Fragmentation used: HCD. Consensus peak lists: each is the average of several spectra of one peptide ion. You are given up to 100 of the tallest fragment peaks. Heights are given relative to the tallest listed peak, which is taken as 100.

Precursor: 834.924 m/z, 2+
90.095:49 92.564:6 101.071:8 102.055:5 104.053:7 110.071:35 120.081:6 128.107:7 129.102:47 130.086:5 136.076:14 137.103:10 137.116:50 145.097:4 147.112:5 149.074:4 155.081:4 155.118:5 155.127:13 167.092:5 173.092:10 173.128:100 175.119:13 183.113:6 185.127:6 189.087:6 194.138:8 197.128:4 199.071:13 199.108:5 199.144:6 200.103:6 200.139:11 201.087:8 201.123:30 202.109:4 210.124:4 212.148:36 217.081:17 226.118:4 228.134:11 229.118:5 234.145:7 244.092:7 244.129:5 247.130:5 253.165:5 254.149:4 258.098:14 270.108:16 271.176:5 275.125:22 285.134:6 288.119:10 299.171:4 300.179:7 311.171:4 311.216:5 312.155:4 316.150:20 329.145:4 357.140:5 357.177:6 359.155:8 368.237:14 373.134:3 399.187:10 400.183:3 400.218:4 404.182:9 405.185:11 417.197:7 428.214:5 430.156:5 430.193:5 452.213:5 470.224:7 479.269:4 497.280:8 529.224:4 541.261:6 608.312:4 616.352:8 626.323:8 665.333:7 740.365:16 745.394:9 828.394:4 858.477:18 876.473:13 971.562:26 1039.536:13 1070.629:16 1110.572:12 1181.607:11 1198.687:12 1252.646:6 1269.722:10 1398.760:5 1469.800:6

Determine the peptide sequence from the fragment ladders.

Precursor record: m/z 834.924 | charge 2+ | neutral mass 1667.833 Da.

We read the y series from the C-terminus, starting from water plus a proton (19.018):
y1 155.127: +136.109 = K(+8.01)
y2 212.148: +57.021 = G
y3 311.216: +99.068 = V
y4 368.237: +57.021 = G
y5 497.280: +129.043 = E
y6 626.323: +129.043 = E
y7 740.365: +114.042 = N
y8 876.473: +136.108 = K(+8.01)
y9 1039.536: +163.063 = Y
y10 1110.572: +71.036 = A
y11 1181.607: +71.035 = A
y12 1252.646: +71.039 = A
Remainder from the last y ion to MH+: 416.19 = a gap that this step does not resolve

From the N-terminus, the b series, with one proton (1.007) as its origin:
b2 201.123: +200.116 = perhaps L/I + S, or T + V (order unknown)
b3 316.150: +115.027 = D
b4 417.197: +101.047 = T

So far the sequence reads [200.116]DTAAAYK(+8)NEEGVGK(+8), with masses in place of the unread parts.

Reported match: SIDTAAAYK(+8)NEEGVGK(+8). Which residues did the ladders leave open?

200.116 Da is SI, whose residues add up to 200.116.
Total: 1667.834 Da calculated, 1667.833 Da from the precursor.

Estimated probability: 99%
Fragment matches: 155.127 = y1 | 212.148 = y2 | 311.216 = y3 | 368.237 = y4 | 497.280 = y5 | 626.323 = y6 | 740.365 = y7 | 876.473 = y8 | 1039.536 = y9 | 1110.572 = y10 | 1181.607 = y11 | 1252.646 = y12 | 201.123 = b2 | 316.150 = b3 | 417.197 = b4 | 137.116 = y1-H2O | 194.138 = y2-H2O | 479.269 = y5-H2O | 608.312 = y6-H2O | 183.113 = b2-H2O | 399.187 = b4-H2O | 470.224 = b5-H2O | 541.261 = b6-H2O | 173.128 = a2 | 226.118 = internal TAA-H2O | 244.129 = internal TAA | 270.108 = internal DTA-H2O | 288.119 = internal DTA | 359.155 = internal DTAA | 373.134 = internal NEE | 430.156 = internal NEEG | 102.055 = immonium E | 136.076 = immonium Y | 400.183 = b4-H2O M+1